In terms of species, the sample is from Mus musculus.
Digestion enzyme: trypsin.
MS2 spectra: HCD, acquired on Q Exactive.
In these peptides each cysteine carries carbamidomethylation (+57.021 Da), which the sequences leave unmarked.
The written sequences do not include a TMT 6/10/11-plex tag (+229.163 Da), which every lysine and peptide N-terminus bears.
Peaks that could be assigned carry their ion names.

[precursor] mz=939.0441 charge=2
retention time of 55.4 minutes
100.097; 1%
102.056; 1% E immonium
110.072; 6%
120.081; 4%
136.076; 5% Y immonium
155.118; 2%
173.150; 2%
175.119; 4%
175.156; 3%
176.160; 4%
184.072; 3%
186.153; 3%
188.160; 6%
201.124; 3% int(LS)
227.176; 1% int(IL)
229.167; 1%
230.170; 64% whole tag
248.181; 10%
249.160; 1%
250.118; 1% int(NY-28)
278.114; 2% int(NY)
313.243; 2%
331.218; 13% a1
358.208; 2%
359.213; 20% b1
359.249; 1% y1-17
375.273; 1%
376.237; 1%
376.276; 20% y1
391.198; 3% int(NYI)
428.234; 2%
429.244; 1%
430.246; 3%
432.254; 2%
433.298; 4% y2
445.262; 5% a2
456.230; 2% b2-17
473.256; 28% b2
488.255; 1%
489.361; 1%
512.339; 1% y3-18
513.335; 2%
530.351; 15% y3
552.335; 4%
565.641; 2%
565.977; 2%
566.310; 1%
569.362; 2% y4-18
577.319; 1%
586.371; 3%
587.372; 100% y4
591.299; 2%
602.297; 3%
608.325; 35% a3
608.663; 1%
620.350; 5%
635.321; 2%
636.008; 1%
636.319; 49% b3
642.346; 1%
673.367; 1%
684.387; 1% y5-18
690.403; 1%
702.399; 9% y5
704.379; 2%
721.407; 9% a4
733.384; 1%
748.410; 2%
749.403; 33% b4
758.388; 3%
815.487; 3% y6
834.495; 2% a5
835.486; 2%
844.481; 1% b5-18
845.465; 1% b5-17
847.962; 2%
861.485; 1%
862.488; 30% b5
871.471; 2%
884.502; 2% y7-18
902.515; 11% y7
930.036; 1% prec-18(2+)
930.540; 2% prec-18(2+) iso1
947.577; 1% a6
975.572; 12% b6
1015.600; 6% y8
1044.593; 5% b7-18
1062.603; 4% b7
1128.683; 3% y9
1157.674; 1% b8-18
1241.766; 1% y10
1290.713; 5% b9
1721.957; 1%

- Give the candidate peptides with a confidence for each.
  ENYILLSIDGPGK
Reliability: 99%

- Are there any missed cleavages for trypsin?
  Missed cleavages: none.

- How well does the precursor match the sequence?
  The deviation from the calculated m/z of 939.0429 is +1.3 ppm.

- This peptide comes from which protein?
  5-phosphohydroxy-L-lysine phospho-lyase (Phykpl, Q8R1K4), residues 394 to 406.